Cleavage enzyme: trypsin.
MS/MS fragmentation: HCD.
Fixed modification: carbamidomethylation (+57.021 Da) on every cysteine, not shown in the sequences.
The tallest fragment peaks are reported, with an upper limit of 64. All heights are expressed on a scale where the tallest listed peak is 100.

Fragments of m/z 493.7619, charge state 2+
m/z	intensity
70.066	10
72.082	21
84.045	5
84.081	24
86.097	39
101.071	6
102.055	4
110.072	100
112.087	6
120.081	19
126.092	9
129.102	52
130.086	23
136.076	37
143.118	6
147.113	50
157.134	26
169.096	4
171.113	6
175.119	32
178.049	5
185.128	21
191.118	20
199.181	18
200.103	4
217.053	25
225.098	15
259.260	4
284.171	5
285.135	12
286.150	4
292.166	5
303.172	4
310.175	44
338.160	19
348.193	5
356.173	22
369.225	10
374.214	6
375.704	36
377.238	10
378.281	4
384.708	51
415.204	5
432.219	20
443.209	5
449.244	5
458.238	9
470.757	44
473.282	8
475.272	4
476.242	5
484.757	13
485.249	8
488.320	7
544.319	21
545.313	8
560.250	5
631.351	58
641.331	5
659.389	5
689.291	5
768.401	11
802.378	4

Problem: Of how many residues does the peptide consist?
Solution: 9 amino acid residues.

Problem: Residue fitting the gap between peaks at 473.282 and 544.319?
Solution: gap=71.037; residue=alanine (A); residue mass=71.037

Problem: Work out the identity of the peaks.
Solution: y1 = 175.119 | y3 = 374.214 | y4 = 473.282 | y5 = 544.319 | y6 = 631.351 | y7 = 768.401 | y7++ = 384.708 | y8++ = 458.238 | b3 = 356.173 | y2-NH3 = 286.150 | y7-H2O++ = 375.704 | b3-H2O = 338.160 | a2 = 191.118 | precursor-H2O++ = 484.757 | precursor-NH3++ = 485.249 | int AV-CO = 143.118 | int AV = 171.113 | int AQ = 200.103 | int HS = 225.098 | int FH = 285.135 | immonium V = 72.082 | immonium Q-NH3 = 84.045 | immonium Q = 101.071 | immonium H = 110.072 | immonium R-NH3 = 112.087 | immonium F = 120.081

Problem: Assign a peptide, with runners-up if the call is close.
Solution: AFHSAVAQR
Chance of being right: 0.99